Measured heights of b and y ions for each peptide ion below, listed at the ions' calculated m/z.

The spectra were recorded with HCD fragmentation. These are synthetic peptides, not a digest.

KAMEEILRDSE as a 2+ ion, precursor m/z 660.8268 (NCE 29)
148.060=673 [y1] 200.139=2674 [b2] 235.092=436 [y2] 331.180=1714 [b3] 350.119=208 [y3] 460.222=1040 [b4] 486.271=1073 [b8^2+] 506.221=2315 [y4] 543.784=3411 [b9^2+] 561.261=449 [y9^2+]
587.300=2110 [b10^2+] 589.265=1107 [b5] 619.305=3354 [y5] 702.349=1053 [b6] 732.389=3577 [y6] 815.433=846 [b7] 861.431=4879 [y7] 971.534=157 [b8] 990.474=5342 [y8] 1086.561=253 [b9]
1121.514=10000 [y9] 1173.593=130 [b10] 1192.551=9910 [y10]

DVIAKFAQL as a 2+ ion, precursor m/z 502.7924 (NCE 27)
132.102=1993 [y1] 215.103=8433 [b2] 260.160=703 [y2] 328.187=1819 [b3] 331.198=220 [y3] 395.745=1361 [y7^2+] 399.224=659 [b4] 437.245=59 [b8^2+] 478.266=632 [y4] 527.319=163 [b5]
606.361=2947 [y5] 674.387=461 [b6] 677.398=8799 [y6] 745.424=1185 [b7] 790.482=10000 [y7] 873.483=896 [b8]

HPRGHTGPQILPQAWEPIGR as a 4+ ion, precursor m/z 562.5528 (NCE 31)
175.119=354 [y1] 221.642=1548 [y4^2+] 232.140=889 [y2] 235.119=205 [b2] 323.499=345 [b9^3+] 345.224=512 [y3] 361.193=155 [b10^3+] 372.188=191 [b7^2+] 379.203=205 [y6^2+] 398.888=217 [b11^3+]
420.715=98 [b8^2+] 431.239=147 [b12^3+] 442.277=10000 [y4] 448.242=56 [b4] 473.925=143 [b13^3+] 478.751=45 [y8^2+] 484.744=4907 [b9^2+] 497.604=229 [b14^3+] 527.277=2917 [y9^2+] 541.286=5947 [b10^2+]
559.630=146 [b15^3+] 571.320=3386 [y5] 585.300=319 [b5] 597.828=7314 [b11^2+] 602.645=84 [b16^3+] 646.355=359 [b12^2+] 686.348=81 [b6] 710.384=2766 [b13^2+] 743.370=205 [b7] 745.902=3936 [b14^2+]
757.399=2402 [y6] 828.436=1604 [y7] 838.942=668 [b15^2+] 903.463=198 [b16^2+] 956.495=227 [y8] 1053.548=906 [y9] 1055.569=181 [y19^2+] 1081.565=169 [b10] 1166.632=97 [y10] 1194.649=528 [b11]

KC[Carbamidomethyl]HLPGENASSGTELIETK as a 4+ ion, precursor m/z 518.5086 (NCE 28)
147.113=2228 [y1] 245.647=1239 [y4^2+] 248.160=6123 [y2] 270.142=741 [b4^2+] 289.133=576 [b2] 302.189=1500 [y5^2+] 347.179=419 [b6^2+] 377.203=4707 [y3] 411.700=1323 [b7^2+] 417.234=597 [y7^2+]
426.192=2542 [b3] 447.207=595 [b13^3+] 468.721=5234 [b8^2+] 490.287=10000 [y4] 504.240=5752 [b9^2+] 539.276=6333 [b4] 547.756=2971 [b10^2+] 568.296=565 [y11^2+] 591.272=1907 [b11^2+] 603.371=9438 [y5]
619.783=4402 [b12^2+] 670.307=3572 [b13^2+] 732.414=5200 [y6] 734.828=6636 [b14^2+] 791.370=1045 [b15^2+] 822.393=792 [b7] 833.461=855 [y7] 890.483=1427 [y8] 936.436=453 [b8] 977.515=1262 [y9]
1007.473=641 [b9]

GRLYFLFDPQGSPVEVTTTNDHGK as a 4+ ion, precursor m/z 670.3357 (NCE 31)
147.113=512 [y1] 204.134=754 [y2] 214.130=174 [b2] 319.176=181 [b5^2+] 336.159=192 [y6^2+] 341.193=1348 [y3] 375.719=398 [b6^2+] 386.683=739 [y7^2+] 433.218=294 [y12^3+] 437.207=1467 [y8^2+]
449.253=392 [b7^2+] 456.220=268 [y4] 486.741=703 [y9^2+] 490.277=1063 [b4] 506.766=183 [b8^2+] 551.262=629 [y10^2+] 555.293=217 [b9^2+] 556.273=6982 [y16^3+] 570.263=897 [y5] 594.615=452 [y17^3+]
637.346=4495 [b5] 649.323=3040 [y12^2+] 671.311=2844 [y6] 681.332=326 [y19^3+] 692.839=537 [y13^2+] 721.350=3232 [y14^2+] 750.430=8672 [b6] 772.358=3291 [y7] 785.379=600 [y15^2+] 833.905=8291 [y16^2+]
873.406=4580 [y8] 891.419=739 [y17^2+] 897.498=2408 [b7] 972.474=1805 [y9] 1012.525=10000 [b8] 1101.517=1375 [y10] 1297.638=1857 [y12] 1441.692=704 [y14]

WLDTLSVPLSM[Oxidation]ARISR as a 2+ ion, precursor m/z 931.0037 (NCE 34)
175.119=7212 [y1] 300.171=4548 [b2] 375.235=3027 [y3] 415.198=3125 [b3] 516.245=3818 [b4] 629.329=2316 [b5] 673.385=1885 [y12^2+] 716.361=1907 [b6] 723.909=10000 [y13^2+] 781.422=2849 [y14^2+]
1046.578=4397 [y9] 1232.678=2101 [y11]

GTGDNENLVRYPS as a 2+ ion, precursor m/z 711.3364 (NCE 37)
106.050=938 [y1] 159.076=2634 [b2] 203.103=10000 [y2] 216.098=935 [b3] 366.166=1785 [y3] 522.267=8726 [y4] 621.336=7456 [y5] 734.420=5244 [y6] 848.462=7705 [y7] 977.505=3784 [y8]
1056.507=2357 [b10] 1091.548=2302 [y9] 1263.596=898 [y11]

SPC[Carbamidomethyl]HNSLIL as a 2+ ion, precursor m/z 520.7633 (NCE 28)
132.102=2181 [y1] 185.092=73 [b2] 245.186=2571 [y2] 298.616=256 [b5^2+] 342.132=1919 [b6^2+] 398.674=2834 [b7^2+] 455.216=1122 [b8^2+] 477.247=52 [y8^2+] 482.182=255 [b4] 596.225=742 [b5]
683.257=2184 [b6] 696.404=53 [y6] 796.341=10000 [b7] 856.435=107 [y7] 909.425=2554 [b8]

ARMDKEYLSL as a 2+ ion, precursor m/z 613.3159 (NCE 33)
132.102=3005 [y1] 219.134=10000 [y2] 228.146=1261 [b2] 301.658=299 [b5^2+] 332.218=703 [y3] 359.186=576 [b3] 366.179=3452 [b6^2+] 447.711=8286 [b7^2+] 474.213=8936 [b4] 504.253=3945 [b8^2+]
547.769=2815 [b9^2+] 602.308=5039 [b5] 731.350=8774 [b6] 894.414=6143 [b7] 998.486=76 [y8] 1007.498=3203 [b8] 1094.530=480 [b9]

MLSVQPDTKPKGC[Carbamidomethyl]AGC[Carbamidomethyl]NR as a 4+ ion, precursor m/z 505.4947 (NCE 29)
175.119=403 [y1] 245.132=1133 [b2] 332.164=263 [b3] 409.225=540 [b11^3+] 416.869=181 [y11^3+] 487.563=822 [y13^3+] 505.255=6821 [b14^3+] 510.229=884 [y9^2+] 530.249=370 [y14^3+] 563.272=404 [y15^3+]
592.282=2473 [y16^3+] 624.800=1534 [y11^2+] 629.977=881 [y17^3+] 682.314=430 [y12^2+] 730.840=10000 [y13^2+] 771.371=200 [b7] 794.303=252 [y7] 794.870=821 [y14^2+] 844.404=370 [y15^2+] 1019.451=901 [y9]

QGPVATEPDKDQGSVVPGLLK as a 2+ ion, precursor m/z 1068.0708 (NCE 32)
147.113=626 [y1] 186.087=145 [b2] 260.197=1259 [y2] 283.140=380 [b3] 373.281=347 [y3] 382.208=318 [b4] 430.302=450 [y4] 453.246=230 [b5] 527.355=10000 [y5] 554.293=351 [b6]
626.424=1032 [y6] 683.336=848 [b7] 726.906=330 [y14^2+] 755.363=221 [b15^2+] 869.545=376 [y9] 975.531=268 [y19^2+] 997.604=319 [y10] 1112.631=217 [y11] 1138.537=416 [b11] 1240.726=294 [y12]
1452.806=1802 [y14] 1509.718=399 [b15] 1581.848=385 [y15] 1608.786=656 [b16]

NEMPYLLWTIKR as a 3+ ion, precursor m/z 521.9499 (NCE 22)
175.119=80 [y1] 244.093=2859 [b2] 259.176=41 [y4^2+] 303.214=32 [y2] 352.216=113 [y5^2+] 375.133=1150 [b3] 408.758=103 [y6^2+] 416.298=59 [y3] 465.300=105 [y7^2+] 517.346=170 [y4]
546.832=276 [y8^2+] 595.358=10000 [y9^2+] 635.249=17 [b5] 660.878=6938 [y10^2+] 703.425=260 [y5] 725.400=678 [y11^2+] 748.333=54 [b6] 816.509=125 [y6] 861.417=36 [b7] 929.593=81 [y7]
1092.656=26 [y8] 1189.709=24 [y9]

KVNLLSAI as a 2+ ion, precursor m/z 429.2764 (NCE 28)
132.102=10000 [y1] 203.139=5698 [y2] 228.171=432 [b2] 284.694=244 [b5^2+] 290.171=1581 [y3] 328.211=645 [b6^2+] 342.214=486 [b3] 403.255=339 [y4] 455.298=2429 [b4] 568.382=2499 [b5]
655.414=2800 [b6] 726.451=5464 [b7]

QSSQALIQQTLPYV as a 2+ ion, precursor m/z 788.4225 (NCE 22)
281.150=329 [y2] 378.202=10000 [y3] 491.286=353 [y4] 502.226=183 [b5] 615.310=553 [b6] 720.393=402 [y6] 728.394=1019 [b7] 848.451=1085 [y7] 856.452=391 [b8] 961.535=410 [y8]
984.511=290 [b9] 1085.559=732 [b10] 1198.643=2605 [b11]